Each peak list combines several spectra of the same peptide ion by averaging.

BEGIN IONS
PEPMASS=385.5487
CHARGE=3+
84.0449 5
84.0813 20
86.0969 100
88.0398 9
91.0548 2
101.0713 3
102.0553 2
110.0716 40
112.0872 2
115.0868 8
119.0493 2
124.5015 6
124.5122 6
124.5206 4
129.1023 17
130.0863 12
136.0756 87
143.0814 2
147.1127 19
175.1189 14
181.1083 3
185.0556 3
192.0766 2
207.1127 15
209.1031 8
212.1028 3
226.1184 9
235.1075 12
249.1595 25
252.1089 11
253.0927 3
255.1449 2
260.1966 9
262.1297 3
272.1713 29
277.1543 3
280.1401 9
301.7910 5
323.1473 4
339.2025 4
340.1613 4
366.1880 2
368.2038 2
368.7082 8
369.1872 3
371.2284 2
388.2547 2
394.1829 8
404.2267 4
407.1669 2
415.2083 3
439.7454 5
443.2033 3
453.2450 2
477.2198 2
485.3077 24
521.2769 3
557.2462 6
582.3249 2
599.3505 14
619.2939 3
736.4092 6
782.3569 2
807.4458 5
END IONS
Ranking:
1) LYAAHNPQLK | confident, 99%
Explained intensity: 82% | Bond coverage: 9 of 9 | Source protein: Putative carboxymethylenebutenolidase (ysgA, P56262) | Position in protein: 155-164 | Taxon: Escherichia coli
Labelled peaks: 84.0449 = immonium Q-NH3, 84.0813 = immonium K-NH3, 86.0969 = immonium L/I, 101.0713 = immonium Q, 110.0716 = immonium H, 115.0868 = int(AA-CO), 129.1023 = y1-H2O, 130.0863 = y1-NH3, 136.0756 = immonium Y, 143.0814 = int(AA), 147.1127 = y1, 181.1083 = int(AH-CO), 207.1127 = int(YA-CO), 209.1031 = int(AH), 212.1028 = int(NP), 226.1184 = int(PQ), 235.1075 = int(YA), 249.1595 = a2, 252.1089 = int(HN), 260.1966 = y2, 277.1543 = b2, 280.1401 = int(AAH), 323.1473 = int(AHN), 339.2025 = int(PQL), 340.1613 = int(NPQ), 368.7082 = y6^2, 371.2284 = y3-NH3, 388.2547 = y3, 394.1829 = int(AAHN), 404.2267 = y7^2, 439.7454 = y8^2, 443.2033 = int(YAAH), 453.2450 = int(NPQL), 477.2198 = int(HNPQ), 485.3077 = y4, 521.2769 = y9^2, 582.3249 = y5-NH3, 599.3505 = y5, 736.4092 = y6, 807.4458 = y7

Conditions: The sample analysed here came from Escherichia coli. Acquired with HCD fragmentation.